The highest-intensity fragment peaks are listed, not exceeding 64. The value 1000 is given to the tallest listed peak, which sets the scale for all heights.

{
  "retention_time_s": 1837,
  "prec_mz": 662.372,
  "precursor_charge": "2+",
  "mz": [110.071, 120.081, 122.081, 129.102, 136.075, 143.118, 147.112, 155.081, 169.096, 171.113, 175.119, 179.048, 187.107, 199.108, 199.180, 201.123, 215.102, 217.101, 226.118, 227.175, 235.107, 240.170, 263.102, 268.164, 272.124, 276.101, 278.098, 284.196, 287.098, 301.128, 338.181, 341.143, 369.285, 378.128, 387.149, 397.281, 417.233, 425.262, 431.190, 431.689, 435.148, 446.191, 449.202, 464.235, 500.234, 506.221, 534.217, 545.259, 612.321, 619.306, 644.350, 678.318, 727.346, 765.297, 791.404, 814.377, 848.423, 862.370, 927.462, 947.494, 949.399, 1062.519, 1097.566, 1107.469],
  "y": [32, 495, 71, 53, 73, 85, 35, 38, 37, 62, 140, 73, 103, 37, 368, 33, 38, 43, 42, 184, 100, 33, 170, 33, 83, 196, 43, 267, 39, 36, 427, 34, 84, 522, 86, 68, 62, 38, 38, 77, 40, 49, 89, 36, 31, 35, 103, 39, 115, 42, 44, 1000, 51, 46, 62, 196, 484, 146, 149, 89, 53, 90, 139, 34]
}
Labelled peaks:
* 175.119 = y1
* 612.321 = y6
* 727.346 = y7
* 814.377 = y8
* 927.462 = y9
* 464.235 = y9++
* 1097.566 = y11
* 227.175 = b2
* 284.196 = b3
* 397.281 = b4
* 199.180 = a2
* 369.285 = a4
* 110.071 = H immonium
Hits:
1) LIGLLSDGGVHSR - very high, 99%
Modifications: none | Calculated monoisotopic mass: 1322.7306 Da | Matched intensity: 24% | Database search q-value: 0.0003 | Cleavage: one end was not made by the enzyme | Order not shown by the fragments: G8-S12

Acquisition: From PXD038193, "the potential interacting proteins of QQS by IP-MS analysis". Material from Arabidopsis thaliana was analysed. Sample conditions: material: anthers; time: flower stage 12-15; genotype: wild type; extract: anti-FLAG immunoprecipitation. Protease used: trypsin. Recorded with HCD fragmentation (instrument: LTQ).